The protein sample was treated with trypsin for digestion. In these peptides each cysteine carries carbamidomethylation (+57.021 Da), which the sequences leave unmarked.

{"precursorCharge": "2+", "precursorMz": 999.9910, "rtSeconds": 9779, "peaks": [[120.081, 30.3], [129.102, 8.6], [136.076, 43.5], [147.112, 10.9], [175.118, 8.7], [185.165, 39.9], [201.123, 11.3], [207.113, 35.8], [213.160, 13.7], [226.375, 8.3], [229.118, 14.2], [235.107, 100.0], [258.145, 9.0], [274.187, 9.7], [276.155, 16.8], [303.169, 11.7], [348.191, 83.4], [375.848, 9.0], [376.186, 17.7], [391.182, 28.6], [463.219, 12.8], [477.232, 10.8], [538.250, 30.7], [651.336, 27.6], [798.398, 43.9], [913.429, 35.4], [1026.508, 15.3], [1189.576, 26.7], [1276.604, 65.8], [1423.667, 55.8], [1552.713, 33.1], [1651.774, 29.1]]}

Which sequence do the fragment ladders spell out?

The precursor is at m/z 999.9910, its charge is 2+, and its neutral mass is 1997.967 Da.

The y ladder begins at 19.018 (water plus a proton) and is read from the C-terminus:
y1 147.112: +128.094 = K
y2 276.155: +129.043 = E
y3 391.182: +115.027 = D
y4 538.250: +147.068 = F
y5 651.336: +113.086 = L/I
y6 798.398: +147.062 = F
y7 913.429: +115.031 = D
y8 1026.508: +113.079 = L/I
y9 1189.576: +163.068 = Y
y10 1276.604: +87.028 = S
y11 1423.667: +147.063 = F
y12 1552.713: +129.046 = E
y13 1651.774: +99.061 = V
End of the y ladder to MH+: 347.20 = an open gap

b ladder, read from the N-terminal end, beginning with a proton (1.007):
b2 235.107: +234.100 = a gap that may be A + Y, or F + S, or H + P (this step gives no order)
b3 348.191: +113.084 = L/I

What the steps support is <234.100>LVEFSYLDFLFDEK; they leave the rest open. I and L are not distinguished.

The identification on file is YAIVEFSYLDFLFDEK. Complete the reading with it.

234.100 = YA (calculated 234.100)
The whole peptide comes to 1997.966 Da, against 1997.967 measured.

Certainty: 99%
Interpreted peaks:
147.112: y1
276.155: y2
391.182: y3
538.250: y4
651.336: y5
798.398: y6
913.429: y7
1026.508: y8
1189.576: y9
1276.604: y10
1423.667: y11
1552.713: y12
1651.774: y13
235.107: b2
348.191: b3
129.102: y1-18
258.145: y2-18
207.113: a2
185.165: IV-28 internal
201.123: VE-28 internal
213.160: IV internal
229.118: VE internal
376.186: VEF internal
463.219: VEFS internal
120.081: immonium F
136.076: immonium Y